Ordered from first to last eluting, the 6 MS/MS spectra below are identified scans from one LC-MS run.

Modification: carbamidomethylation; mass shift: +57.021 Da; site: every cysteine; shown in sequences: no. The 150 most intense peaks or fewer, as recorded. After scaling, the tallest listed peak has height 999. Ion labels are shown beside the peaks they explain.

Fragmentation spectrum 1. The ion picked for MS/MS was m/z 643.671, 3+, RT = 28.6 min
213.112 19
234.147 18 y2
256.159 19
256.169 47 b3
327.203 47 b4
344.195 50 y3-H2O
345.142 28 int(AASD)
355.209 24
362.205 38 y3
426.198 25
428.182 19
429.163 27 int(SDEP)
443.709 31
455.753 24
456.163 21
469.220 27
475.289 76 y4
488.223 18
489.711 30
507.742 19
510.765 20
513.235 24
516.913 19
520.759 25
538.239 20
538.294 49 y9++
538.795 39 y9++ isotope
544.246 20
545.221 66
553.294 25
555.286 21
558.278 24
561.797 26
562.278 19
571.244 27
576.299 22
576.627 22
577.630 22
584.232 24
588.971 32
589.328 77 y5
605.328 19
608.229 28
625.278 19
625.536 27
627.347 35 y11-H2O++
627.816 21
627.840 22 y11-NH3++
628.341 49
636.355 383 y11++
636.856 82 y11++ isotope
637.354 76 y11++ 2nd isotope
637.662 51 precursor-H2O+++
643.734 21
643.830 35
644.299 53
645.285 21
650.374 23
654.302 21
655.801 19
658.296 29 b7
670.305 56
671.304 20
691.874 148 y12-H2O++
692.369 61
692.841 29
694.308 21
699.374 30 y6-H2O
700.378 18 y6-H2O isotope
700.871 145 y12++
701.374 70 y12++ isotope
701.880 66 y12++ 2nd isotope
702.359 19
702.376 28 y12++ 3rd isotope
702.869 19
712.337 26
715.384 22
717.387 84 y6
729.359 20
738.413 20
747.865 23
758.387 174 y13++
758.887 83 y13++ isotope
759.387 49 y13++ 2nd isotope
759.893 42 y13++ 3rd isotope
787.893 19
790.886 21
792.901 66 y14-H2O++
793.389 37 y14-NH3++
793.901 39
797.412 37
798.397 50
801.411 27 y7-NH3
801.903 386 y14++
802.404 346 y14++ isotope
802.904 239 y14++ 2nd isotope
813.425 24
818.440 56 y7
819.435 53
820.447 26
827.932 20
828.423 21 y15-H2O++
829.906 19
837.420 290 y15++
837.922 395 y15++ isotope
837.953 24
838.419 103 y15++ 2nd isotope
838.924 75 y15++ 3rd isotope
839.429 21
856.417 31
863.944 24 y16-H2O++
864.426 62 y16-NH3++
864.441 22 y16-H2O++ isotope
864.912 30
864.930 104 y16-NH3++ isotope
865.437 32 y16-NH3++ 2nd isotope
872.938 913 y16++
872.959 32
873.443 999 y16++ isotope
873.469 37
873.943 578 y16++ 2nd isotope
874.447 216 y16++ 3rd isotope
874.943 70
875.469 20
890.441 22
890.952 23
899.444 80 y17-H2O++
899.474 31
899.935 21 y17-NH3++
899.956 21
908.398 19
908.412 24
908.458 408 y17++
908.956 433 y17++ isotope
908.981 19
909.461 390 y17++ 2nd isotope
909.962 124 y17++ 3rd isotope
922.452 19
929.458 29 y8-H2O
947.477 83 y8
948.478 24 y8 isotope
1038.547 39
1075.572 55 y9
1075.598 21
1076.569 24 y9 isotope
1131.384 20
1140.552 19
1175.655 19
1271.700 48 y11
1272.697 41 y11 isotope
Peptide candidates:
  LAAASDEPVKETQNLQSK (confidence 0.99)
Calculated monoisotopic mass: 1927.9851 Da

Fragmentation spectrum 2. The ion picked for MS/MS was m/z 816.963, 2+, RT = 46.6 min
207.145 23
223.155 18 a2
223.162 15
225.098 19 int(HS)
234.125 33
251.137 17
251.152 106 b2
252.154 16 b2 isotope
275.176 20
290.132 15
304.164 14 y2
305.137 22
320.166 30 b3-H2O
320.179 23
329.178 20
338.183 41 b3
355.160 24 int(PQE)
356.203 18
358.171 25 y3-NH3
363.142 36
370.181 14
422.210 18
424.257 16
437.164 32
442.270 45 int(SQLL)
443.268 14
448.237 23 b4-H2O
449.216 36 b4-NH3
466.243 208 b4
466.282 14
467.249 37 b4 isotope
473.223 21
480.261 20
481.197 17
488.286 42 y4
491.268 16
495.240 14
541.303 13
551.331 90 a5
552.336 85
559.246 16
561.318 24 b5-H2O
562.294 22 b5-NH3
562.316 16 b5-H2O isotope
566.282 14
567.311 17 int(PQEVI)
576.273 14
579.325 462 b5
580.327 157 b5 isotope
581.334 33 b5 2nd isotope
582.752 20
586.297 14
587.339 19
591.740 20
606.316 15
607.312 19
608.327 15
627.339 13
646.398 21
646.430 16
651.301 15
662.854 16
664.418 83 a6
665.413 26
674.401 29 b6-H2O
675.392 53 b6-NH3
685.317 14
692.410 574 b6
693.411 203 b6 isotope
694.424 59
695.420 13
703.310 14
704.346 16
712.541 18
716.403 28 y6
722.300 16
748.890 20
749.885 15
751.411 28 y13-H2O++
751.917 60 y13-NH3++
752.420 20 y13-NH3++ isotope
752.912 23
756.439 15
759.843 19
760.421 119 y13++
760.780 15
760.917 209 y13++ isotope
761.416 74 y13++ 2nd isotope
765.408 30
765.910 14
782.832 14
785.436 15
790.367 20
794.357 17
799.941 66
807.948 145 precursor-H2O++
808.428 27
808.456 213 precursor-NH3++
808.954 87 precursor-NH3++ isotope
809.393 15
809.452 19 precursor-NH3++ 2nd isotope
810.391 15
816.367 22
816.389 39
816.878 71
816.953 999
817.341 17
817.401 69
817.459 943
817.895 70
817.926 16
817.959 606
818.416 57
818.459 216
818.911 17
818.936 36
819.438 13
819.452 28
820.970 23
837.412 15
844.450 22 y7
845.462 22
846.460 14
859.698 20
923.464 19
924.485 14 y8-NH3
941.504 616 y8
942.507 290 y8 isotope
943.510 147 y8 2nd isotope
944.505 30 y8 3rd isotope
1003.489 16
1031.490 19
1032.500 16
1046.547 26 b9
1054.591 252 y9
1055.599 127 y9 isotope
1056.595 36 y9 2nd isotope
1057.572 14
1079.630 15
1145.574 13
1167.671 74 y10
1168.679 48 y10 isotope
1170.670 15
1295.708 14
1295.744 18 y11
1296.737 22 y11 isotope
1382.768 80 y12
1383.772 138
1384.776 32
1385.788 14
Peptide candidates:
  LHSQLLPQEVIAER (confidence 0.99)
Calculated monoisotopic mass: 1631.8995 Da

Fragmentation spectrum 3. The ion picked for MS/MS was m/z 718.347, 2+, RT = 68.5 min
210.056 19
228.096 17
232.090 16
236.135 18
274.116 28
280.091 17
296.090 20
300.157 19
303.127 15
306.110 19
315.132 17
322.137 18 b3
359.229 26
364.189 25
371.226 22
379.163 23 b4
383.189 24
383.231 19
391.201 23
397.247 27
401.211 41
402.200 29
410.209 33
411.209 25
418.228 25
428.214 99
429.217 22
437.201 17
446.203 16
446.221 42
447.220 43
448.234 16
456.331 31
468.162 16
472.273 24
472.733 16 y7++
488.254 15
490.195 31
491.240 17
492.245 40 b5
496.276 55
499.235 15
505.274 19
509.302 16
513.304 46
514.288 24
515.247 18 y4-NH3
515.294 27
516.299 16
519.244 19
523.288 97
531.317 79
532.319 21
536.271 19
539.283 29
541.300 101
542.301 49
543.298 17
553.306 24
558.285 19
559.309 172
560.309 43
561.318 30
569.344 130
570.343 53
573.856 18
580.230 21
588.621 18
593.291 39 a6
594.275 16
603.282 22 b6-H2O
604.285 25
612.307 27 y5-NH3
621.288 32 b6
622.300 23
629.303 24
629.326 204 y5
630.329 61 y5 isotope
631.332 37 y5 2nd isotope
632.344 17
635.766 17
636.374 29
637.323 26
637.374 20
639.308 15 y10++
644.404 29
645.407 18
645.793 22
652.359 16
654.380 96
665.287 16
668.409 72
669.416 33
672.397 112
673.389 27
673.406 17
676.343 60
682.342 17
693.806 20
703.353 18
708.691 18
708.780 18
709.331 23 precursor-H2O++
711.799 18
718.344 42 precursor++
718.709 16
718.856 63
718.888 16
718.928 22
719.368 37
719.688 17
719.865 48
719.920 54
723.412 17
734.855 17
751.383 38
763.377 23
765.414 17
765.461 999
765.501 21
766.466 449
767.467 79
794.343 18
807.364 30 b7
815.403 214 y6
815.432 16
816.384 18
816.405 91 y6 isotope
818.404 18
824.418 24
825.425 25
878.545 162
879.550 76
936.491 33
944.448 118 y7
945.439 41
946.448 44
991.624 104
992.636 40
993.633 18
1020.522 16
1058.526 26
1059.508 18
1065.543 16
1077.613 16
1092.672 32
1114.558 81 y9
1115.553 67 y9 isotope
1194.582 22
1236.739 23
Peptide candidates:
  TGYGLEWPDELR (confidence 0.90)
Calculated monoisotopic mass: 1434.6779 Da

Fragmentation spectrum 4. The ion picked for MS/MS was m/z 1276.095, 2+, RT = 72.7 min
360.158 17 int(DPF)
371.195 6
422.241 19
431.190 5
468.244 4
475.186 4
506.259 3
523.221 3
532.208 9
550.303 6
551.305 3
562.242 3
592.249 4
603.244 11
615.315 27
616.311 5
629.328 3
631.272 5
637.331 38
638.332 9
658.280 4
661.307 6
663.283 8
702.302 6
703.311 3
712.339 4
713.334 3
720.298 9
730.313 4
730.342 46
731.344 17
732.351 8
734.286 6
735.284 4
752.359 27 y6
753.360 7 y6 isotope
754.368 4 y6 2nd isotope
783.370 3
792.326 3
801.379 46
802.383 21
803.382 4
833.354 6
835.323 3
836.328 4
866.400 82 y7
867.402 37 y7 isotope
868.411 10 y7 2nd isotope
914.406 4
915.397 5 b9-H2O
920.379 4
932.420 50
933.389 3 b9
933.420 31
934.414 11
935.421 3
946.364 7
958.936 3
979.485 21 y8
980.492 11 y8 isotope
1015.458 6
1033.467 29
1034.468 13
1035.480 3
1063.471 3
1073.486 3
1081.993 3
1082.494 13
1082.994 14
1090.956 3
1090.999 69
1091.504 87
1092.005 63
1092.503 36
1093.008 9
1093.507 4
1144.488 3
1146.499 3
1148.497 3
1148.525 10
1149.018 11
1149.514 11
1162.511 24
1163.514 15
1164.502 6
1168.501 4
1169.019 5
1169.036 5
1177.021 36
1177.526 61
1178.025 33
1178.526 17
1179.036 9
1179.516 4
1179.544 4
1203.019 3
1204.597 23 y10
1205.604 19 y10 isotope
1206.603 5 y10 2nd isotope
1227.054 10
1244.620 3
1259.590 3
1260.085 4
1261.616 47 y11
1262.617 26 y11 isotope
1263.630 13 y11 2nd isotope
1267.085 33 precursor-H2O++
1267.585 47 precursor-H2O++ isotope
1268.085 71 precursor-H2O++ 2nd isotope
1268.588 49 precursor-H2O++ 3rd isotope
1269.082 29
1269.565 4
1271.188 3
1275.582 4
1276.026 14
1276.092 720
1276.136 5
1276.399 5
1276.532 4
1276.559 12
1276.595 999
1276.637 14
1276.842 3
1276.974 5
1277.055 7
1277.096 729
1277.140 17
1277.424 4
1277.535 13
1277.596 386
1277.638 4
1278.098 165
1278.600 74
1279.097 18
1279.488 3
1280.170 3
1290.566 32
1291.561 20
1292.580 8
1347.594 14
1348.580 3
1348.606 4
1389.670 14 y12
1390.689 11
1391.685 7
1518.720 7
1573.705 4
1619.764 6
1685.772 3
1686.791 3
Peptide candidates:
  VTGDPFDSNTKQGPQINESQFNK (confidence 0.90)
Calculated monoisotopic mass: 2550.1987 Da

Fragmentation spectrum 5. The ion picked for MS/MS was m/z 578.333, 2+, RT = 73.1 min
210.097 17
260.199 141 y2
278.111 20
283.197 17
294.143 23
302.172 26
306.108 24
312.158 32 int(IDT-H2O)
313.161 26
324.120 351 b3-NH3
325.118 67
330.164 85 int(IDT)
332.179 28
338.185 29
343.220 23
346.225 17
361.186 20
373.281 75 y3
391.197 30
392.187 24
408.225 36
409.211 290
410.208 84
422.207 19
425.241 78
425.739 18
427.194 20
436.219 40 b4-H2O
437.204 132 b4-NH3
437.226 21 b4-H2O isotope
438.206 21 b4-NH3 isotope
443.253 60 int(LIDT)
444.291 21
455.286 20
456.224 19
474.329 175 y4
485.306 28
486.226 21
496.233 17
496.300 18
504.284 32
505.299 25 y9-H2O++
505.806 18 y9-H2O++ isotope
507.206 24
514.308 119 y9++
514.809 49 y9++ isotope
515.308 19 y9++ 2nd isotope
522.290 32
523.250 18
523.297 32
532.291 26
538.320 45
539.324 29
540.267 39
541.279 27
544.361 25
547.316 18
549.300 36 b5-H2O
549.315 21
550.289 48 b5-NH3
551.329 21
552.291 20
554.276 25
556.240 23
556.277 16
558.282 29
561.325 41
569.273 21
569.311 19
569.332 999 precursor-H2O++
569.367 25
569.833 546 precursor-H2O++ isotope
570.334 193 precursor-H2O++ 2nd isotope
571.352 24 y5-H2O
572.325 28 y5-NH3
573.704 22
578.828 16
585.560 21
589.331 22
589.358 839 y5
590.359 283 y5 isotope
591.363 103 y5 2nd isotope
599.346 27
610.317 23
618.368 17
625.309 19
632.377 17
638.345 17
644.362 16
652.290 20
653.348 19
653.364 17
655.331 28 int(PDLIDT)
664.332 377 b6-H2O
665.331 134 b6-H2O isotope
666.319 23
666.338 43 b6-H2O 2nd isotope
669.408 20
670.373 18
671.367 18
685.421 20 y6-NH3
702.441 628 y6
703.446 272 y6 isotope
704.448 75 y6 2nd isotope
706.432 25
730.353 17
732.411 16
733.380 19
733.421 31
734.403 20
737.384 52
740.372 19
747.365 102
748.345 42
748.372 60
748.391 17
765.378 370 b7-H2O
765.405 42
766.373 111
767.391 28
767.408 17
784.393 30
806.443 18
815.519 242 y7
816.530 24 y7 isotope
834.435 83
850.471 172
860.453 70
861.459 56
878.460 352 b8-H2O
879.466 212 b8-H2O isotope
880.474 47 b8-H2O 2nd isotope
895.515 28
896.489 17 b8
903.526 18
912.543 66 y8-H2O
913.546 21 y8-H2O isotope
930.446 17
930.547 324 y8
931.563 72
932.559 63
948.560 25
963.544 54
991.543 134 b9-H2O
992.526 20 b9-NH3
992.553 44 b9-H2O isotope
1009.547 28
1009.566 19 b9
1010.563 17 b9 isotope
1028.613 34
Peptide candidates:
  QPDLIDTILK (confidence 0.99)
Calculated monoisotopic mass: 1154.6547 Da

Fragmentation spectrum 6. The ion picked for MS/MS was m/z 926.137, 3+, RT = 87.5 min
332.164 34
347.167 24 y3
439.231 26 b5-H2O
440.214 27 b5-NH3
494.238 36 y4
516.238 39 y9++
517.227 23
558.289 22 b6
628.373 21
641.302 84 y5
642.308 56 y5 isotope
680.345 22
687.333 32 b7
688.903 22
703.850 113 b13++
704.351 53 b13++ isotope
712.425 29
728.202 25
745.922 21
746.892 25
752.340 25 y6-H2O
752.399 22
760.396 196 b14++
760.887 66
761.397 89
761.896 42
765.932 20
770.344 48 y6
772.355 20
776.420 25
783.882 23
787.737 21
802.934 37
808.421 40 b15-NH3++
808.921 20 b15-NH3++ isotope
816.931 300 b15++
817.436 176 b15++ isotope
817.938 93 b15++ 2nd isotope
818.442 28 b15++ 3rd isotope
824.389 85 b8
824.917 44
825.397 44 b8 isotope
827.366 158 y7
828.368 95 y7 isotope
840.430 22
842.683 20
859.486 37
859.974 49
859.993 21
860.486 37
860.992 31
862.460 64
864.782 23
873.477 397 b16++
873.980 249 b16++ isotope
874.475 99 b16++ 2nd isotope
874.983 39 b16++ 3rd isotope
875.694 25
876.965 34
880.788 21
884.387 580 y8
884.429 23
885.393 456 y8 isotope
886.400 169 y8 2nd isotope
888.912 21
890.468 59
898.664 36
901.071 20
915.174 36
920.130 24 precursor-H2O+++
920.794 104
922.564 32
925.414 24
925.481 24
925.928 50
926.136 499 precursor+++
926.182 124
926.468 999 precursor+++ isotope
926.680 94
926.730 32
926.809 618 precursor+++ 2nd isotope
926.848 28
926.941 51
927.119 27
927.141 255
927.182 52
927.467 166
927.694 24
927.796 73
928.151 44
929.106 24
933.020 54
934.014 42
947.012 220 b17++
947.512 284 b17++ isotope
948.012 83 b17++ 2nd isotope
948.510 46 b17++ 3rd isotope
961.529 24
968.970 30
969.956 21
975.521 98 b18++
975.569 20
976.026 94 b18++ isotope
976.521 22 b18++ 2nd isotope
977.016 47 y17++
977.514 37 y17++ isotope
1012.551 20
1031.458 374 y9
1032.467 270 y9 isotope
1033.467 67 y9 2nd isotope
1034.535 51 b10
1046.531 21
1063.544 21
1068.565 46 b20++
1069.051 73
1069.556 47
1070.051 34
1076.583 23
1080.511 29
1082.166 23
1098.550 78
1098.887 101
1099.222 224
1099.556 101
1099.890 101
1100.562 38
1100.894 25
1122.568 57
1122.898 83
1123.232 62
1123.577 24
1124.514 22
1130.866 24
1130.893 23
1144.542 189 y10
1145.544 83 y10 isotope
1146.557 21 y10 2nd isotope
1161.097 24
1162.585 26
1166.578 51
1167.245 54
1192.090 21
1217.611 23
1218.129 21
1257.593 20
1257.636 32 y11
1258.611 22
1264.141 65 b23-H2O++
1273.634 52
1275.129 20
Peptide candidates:
  ANASLTEHPLKDELLLFGGEFFDGR (confidence 0.99)
Calculated monoisotopic mass: 2775.3868 Da

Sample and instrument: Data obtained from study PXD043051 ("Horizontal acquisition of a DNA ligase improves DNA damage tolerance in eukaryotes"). The sample comes from Adineta vaga. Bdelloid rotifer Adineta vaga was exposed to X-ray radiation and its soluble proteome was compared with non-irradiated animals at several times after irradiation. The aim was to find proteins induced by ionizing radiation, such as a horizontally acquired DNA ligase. Conditions of this sample: material: whole animal soluble protein extract. Protease: trypsin. The mass spectrometer was timsTOF Pro.